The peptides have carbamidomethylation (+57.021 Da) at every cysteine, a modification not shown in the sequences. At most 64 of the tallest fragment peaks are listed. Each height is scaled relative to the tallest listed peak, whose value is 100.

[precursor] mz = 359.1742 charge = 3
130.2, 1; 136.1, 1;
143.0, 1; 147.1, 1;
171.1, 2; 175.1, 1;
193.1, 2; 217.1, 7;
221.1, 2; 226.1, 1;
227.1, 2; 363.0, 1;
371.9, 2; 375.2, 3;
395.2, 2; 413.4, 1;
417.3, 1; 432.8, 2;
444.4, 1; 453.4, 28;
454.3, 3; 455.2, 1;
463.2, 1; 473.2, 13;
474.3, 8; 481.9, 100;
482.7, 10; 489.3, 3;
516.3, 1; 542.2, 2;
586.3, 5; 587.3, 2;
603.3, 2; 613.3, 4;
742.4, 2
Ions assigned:
y7^2 453.4
b4 463.2
y8-NH3^2 or y8-H2O^2 473.2
y8^2 481.9
y4 542.2
y5 613.3
y6 742.4
Candidate: LGYEAEEHK
Match confidence: 99%
Intensity explained: 68%

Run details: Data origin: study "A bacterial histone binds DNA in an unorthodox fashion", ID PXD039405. The study tests whether the histone-fold protein Bd0055 is an abundant chromatin component in the predatory bacterium Bdellovibrio bacteriovorus. Label-free proteomics was done on whole cell extracts of attack-phase cells and on sucrose-gradient fractions (soluble top fraction versus nucleoid fraction) to measure protein abundance and nucleoid enrichment. This deposit holds whole cell extract runs and top-fraction runs, each in duplicate. Conditions of this sample: organism: Bdellovibrio bacteriovorus; material: cells; extract: sucrose gradient top fraction (soluble cytosolic proteins); method: LTQ Orbitrap Velos, CID, 120 min stepped gradient. Protein cleavage by trypsin. The technique used to fragment the peptides was CID. Fragment m/z values are accurate only to about 0.5.